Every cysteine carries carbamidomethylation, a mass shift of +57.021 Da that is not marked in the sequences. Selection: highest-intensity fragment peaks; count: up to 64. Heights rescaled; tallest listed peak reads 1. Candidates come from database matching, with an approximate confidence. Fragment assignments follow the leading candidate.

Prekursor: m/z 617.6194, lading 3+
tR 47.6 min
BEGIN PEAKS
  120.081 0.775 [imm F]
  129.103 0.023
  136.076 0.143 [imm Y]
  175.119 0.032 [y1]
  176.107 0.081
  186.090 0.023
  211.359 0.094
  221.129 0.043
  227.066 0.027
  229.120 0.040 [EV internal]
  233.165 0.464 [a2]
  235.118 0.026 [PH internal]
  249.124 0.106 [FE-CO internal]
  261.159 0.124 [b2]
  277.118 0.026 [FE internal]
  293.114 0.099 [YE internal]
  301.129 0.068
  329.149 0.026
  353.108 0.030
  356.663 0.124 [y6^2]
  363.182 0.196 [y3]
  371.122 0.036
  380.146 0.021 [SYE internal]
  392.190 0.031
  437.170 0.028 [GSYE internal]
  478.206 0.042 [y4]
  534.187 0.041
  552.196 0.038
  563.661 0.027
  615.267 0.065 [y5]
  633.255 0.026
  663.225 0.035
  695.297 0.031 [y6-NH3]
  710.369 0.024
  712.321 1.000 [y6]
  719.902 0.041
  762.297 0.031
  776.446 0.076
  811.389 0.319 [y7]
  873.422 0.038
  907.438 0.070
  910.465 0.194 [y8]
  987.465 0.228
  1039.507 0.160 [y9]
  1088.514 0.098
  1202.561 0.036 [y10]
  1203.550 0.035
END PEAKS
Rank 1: LFEDGSYEVVPHDGMR (confidence 99%)
Formula: C81H119N21O27S | Precursor mass error: +3.2 ppm | Intensity explained: 76% | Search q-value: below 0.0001 | Organism: Brucella abortus | Neutral mass: 1849.836 Da | Order taken from the database: L1-F2, E3-S6, G14-M15

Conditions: Biological source: Brucella abortus. Sample details: strain: 104-M; material: cells. Proteins were subjected to digestion with trypsin. Measurements were performed with Q Exactive as the instrument.